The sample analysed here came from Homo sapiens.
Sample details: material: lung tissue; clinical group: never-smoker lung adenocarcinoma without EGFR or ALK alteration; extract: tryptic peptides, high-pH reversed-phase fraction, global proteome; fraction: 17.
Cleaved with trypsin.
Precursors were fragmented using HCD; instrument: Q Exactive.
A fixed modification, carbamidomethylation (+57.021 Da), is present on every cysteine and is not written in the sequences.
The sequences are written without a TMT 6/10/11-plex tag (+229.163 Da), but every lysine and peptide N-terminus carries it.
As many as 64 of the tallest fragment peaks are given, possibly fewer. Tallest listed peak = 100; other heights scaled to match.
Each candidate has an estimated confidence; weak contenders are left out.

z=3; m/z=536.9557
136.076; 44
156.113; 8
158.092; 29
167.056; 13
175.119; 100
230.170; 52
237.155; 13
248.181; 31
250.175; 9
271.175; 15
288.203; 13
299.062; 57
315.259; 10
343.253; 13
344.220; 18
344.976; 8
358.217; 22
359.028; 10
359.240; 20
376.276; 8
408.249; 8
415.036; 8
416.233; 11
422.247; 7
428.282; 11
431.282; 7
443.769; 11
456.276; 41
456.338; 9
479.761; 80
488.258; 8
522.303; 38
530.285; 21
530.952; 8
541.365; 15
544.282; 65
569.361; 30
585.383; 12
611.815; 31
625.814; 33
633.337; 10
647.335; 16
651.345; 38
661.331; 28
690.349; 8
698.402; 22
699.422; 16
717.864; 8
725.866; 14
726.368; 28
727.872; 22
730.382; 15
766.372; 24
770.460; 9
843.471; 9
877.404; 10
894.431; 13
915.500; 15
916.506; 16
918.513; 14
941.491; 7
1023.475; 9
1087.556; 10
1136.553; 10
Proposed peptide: SRLEQDEYALR (confidence 0.99)
Modifications: only the fixed ones
Molecular formula: C66[13C]4H114N19[15N]O23
Error: -1.1 ppm
Matched intensity: 60%
Cleavages seen: 9 of 10
Protein: Trifunctional enzyme subunit beta, mitochondrial (HADHB, P55084)
Protein's organism: Homo sapiens
Measured neutral mass: 1607.845 Da
Specificity: one end was not made by the enzyme
Order not fixed by the main ion series: S1-R2
Marked peaks: 136.076 Imm-Y | 158.092 y1-NH3 | 175.119 y1 | 230.170 cleaved tag | 237.155 b2++ | 271.175 y2-NH3 | 288.203 y2 | 358.217 b4++ | 359.240 y3 | 422.247 b5++ | 456.276 b2-NH3 | 479.761 b6++ | 522.303 y4 | 530.952 parent-H2O+++ | 544.282 b7++ | 569.361 b3-NH3 | 625.814 b8++ | 633.337 y5-H2O | 651.345 y5 | 661.331 b9++ | 698.402 b4-NH3 | 766.372 y6 | 877.404 y7-NH3 | 894.431 y7 | 941.491 b6-NH3 | 1023.475 y8 | 1087.556 b7 | 1136.553 y9